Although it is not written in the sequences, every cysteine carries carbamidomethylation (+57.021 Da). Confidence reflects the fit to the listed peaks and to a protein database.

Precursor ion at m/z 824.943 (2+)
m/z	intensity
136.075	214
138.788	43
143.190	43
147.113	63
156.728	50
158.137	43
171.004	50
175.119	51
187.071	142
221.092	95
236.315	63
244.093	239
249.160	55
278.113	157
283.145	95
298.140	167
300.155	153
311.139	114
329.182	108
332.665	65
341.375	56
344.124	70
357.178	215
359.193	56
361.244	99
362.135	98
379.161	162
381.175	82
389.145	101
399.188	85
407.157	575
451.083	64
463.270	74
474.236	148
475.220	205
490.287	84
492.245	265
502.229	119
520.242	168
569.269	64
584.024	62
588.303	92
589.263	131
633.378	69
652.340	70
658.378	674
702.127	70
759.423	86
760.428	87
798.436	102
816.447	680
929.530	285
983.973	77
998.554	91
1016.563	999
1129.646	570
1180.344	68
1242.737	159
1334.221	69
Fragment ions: 147.113 y1 +K, 361.244 y3 +TL, 490.287 y4 +E, 658.378 y6 +PA, 759.423 y7 +T, 816.447 y8 +G, 929.530 y9 +I, 1016.563 y10 +S, 1129.646 y11 +I, 1242.737 y12 +I, 221.092 b2 +YG, 278.113 b3 +G, 407.157 b4 +E, 520.242 b5 +I, 798.436 y8-H2O, 998.554 y10-H2O, 389.145 b4-H2O, 502.229 b5-H2O, 379.161 a4, 492.245 a5, 187.071 internal GE, 244.093 internal GGE, 298.140 internal PAE, 300.155 internal GEI, 357.178 internal GGEI, 359.193 internal SIGT, 399.188 internal TPAE, 136.075 imm. Y
Sequences that fit:
* YGGEIISIGTPAETLK, 99%
Modified residues: none; Formula: C74H121N17O25; Theoretical neutral mass: 1647.8720 Da; Backbone bonds with an ion: 12 of 15; Organism: Flavobacterium johnsoniae; Precursor neutral mass: 1647.871 Da

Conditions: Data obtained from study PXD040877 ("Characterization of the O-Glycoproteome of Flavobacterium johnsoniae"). Sample from Flavobacterium johnsoniae UW101. Conditions of this sample: strain: UW101; extract: SDS-PAGE gel bands, trypsin digest. Digestion: trypsin. Data were collected on Orbitrap Fusion Lumos.